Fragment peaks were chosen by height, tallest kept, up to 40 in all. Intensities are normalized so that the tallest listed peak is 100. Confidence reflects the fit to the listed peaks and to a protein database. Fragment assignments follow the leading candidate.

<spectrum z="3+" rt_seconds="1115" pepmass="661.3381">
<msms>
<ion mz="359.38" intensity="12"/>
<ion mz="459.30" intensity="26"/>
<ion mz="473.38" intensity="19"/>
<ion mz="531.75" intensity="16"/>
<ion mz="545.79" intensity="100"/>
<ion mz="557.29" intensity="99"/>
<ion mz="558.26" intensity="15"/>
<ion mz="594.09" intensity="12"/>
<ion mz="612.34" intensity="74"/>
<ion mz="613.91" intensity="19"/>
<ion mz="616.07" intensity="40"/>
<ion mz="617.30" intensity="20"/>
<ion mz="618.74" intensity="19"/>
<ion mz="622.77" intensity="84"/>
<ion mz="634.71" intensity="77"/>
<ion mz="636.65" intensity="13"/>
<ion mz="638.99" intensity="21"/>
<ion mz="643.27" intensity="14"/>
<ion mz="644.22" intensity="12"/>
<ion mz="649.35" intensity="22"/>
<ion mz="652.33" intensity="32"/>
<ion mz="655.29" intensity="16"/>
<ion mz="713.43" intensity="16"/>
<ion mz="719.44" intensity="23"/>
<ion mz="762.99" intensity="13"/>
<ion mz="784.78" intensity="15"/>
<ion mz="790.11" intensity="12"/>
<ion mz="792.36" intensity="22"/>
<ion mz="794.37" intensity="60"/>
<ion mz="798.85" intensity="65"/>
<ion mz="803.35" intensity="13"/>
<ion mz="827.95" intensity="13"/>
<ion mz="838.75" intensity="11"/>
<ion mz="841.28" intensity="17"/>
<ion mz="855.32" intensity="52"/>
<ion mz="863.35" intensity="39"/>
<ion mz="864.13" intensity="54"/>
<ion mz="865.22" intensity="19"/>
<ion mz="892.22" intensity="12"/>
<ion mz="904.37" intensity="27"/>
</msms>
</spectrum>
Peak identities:
| m/z | ion |
|---|---|
| 359.38 | y3 |
| 557.29 | y5 |
| 841.28 | y15++ |
| 459.30 | b3 |
| 719.44 | b5 |
| 545.79 | b8++ |
| 904.37 | b15++ |
| 798.85 | b14-H3PO4++ |
| 558.26 | y5 isotope |
Candidate sequences:
1. [TMT6plex]-AASPYSQRPAS[Phospho]PTAIR: 98%
PTMs: a TMT 6/10/11-plex tag on the N-terminus and phosphorylation on S11 | Theoretical neutral mass: 1980.9985 Da | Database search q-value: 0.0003 | Protein match: Plakophilin-4 (PKP4, Q99569) | Location: 271-286 | Taxon: Homo sapiens | Measured neutral mass: 1980.992 Da

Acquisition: Species: Homo sapiens. Sample conditions: strain: HEK293T; material: cells; extract: phosphopeptide enrichment (Fe-NTA); fraction: 4. Proteins were cut into peptides with trypsin. Recorded with CID fragmentation (instrument: Orbitrap Fusion Lumos). Fragment masses are of low resolution, good to about 0.5 m/z.